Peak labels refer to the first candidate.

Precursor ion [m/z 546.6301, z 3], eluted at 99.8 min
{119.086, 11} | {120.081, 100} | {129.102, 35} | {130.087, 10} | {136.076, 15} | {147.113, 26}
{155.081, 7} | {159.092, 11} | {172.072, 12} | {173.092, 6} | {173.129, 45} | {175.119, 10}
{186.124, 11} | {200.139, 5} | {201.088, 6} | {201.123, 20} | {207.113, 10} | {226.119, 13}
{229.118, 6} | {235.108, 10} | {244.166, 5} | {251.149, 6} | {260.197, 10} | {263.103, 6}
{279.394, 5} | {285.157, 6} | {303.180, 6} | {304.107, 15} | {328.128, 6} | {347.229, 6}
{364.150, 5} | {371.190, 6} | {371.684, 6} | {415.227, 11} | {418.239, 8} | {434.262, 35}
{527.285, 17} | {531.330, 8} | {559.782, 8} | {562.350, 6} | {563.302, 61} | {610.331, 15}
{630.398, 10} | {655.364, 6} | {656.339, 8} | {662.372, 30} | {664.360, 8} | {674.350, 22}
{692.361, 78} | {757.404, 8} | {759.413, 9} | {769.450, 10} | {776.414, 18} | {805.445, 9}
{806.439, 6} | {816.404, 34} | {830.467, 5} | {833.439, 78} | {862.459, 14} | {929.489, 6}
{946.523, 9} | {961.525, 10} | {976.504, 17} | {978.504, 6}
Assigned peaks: 147.11 (y1 +K), 260.20 (y2 +L), 347.23 (y3 +S), 434.26 (y4 +S), 563.30 (y5 +E), 662.37 (y6 +V), 776.41 (y7 +N), 833.44 (y8 +G), 946.52 (y9 +L), 692.36 (b6), 805.45 (b7 +L), 862.46 (b8 +G), 976.50 (b9 +N), 129.10 (y1-H2O), 130.09 (y1-NH3), 816.40 (y8-NH3), 929.49 (y9-NH3), 527.29 (b5-H2O), 674.35 (b6-H2O), 172.07 (GN internal), 173.13 (SL-CO internal), 201.12 (SL internal), 207.11 (SF-CO internal), 229.12 (VE internal), 235.11 (SF internal), 285.16 (LGN internal), 364.15 (ESF internal), 120.08 (immonium F)
Candidate peptides:
* KSLESFLGNVESSLK, probability 0.99
Precursor error: +0.8 ppm
Share of listed intensity explained: 71%
Bond coverage: 9 of 14
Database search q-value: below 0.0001
Observed mass: 1636.868 Da
Residues whose order the peaks leave open: K1-F6

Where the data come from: Sample from Maribacter sp. MAR_2009_72. Sample conditions: strain: MAR_2009_72 (DSM 29384); material: cells; medium: HaHa_100V with 0.3 g/L casamino acids; treatment: galactose; dose: 2 g/L; time: harvest at OD600 0.25. Enzyme: trypsin. Acquisition: HCD on Q Exactive HF.